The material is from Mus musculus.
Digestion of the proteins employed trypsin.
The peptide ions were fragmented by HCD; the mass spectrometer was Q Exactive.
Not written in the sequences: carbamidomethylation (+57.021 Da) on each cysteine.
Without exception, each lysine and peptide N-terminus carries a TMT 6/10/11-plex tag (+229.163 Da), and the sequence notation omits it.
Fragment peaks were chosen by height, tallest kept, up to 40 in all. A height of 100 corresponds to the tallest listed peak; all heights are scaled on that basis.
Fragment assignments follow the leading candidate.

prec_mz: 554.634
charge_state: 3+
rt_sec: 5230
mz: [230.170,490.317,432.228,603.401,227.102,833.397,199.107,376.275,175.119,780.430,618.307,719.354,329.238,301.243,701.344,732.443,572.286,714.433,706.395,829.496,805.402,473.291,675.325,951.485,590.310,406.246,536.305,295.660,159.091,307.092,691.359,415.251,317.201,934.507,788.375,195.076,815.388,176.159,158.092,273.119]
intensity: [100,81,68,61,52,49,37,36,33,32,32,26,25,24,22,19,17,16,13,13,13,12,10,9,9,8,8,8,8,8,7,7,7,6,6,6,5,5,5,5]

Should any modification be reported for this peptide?
No modifications to list.

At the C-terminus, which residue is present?
Lysine [K].

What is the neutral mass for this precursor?
Result 1660.880 Da; calc: (m/z − 1.00728) × 3.

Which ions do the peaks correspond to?
y1 (376.275) | y2 (490.317) | y3 (603.401) | y4 (732.443) | y5 (829.496) | y5++ (415.251) | b1 (317.201) | b2 (432.228) | b3 (618.307) | b4 (719.354) | b5 (833.397) | y2-NH3 (473.291) | y4-H2O (714.433) | y5-H2O++ (406.246) | b4-H2O (701.344) | b5-H2O (815.388) | a3 (590.310) | a4 (691.359) | a5 (805.402) | internal PE-CO (199.107) | internal PE (227.102) | imm(W) (159.091) | whole tag (230.170)

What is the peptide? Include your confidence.
SDWTNPEINK 0.99

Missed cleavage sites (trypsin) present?
No, none.

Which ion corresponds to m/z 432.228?
The signal at m/z 432.228 corresponds to b2, namely the first 2 residues (SD), charge 1+.

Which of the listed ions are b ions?
b1, b2, b3, b4 and b5.

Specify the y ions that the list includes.
y1, y2, y3, y4 and y5.